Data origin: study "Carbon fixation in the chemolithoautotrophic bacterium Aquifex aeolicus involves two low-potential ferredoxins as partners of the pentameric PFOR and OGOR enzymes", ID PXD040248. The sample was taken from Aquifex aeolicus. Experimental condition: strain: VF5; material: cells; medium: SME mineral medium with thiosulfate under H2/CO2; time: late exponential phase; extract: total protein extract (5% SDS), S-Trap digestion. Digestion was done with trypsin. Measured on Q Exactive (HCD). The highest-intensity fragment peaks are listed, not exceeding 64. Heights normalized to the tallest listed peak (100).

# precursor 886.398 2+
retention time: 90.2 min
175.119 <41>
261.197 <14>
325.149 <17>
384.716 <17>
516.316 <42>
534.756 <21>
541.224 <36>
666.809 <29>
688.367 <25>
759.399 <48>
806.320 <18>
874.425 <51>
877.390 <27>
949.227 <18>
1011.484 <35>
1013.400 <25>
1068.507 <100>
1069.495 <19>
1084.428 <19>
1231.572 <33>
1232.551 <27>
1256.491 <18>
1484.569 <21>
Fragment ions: [(175.12, "y1"), (516.32, "y4"), (688.37, "y6"), (759.40, "y7"), (874.43, "y8"), (1011.48, "y9"), (1068.51, "y10"), (534.76, "y10²⁺"), (1231.57, "y11"), (666.81, "y12²⁺"), (325.15, "b3"), (541.22, "b5"), (1013.40, "b9"), (1084.43, "b10"), (1256.49, "b12"), (1484.57, "b14"), (877.39, "prec-H2O²⁺")]
Potential peptides:
#1 (pyro)-QVNDTYGHDAGDEVLR [99%]
Modifications: cyclisation to pyroglutamate on the N-terminus
Calculated mass: 1770.7809 Da
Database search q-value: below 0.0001
Protein: GGDEF domain-containing protein (aq_563, O66835)
Taxon: Aquifex aeolicus
Neutral mass: 1770.781 Da
Order taken from the database: Q1-N3, G11-D12, E13-V14